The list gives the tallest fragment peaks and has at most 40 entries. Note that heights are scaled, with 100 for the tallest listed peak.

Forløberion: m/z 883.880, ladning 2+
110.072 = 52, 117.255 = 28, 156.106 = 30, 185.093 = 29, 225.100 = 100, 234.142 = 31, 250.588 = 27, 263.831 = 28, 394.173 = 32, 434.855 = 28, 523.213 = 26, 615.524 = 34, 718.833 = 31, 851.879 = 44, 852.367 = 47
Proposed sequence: HSAGELQQM[Oxidation]M[Oxidation]VEC[Carbamidomethyl]SK (good)
Share of listed intensity explained: 50%; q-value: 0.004; From protein: Carnitine O-palmitoyltransferase 2, mitochondrial (CPT2, P23786); Species: Homo sapiens; Order taken from the database: H1-S2, A3-V11, S14-K15
Fragment annotation:
* 225.100 = b2
* 110.072 = H immonium
* 851.879 = precursor-CH4SO 2+
* 394.173 = y3
* 234.142 = y2
* 523.213 = y4

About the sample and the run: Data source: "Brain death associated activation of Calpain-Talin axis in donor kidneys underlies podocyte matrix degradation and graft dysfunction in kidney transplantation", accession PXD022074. The sample was prepared from Homo sapiens. Enzymatic digestion was performed using trypsin. These spectra were measured on Q Exactive HF.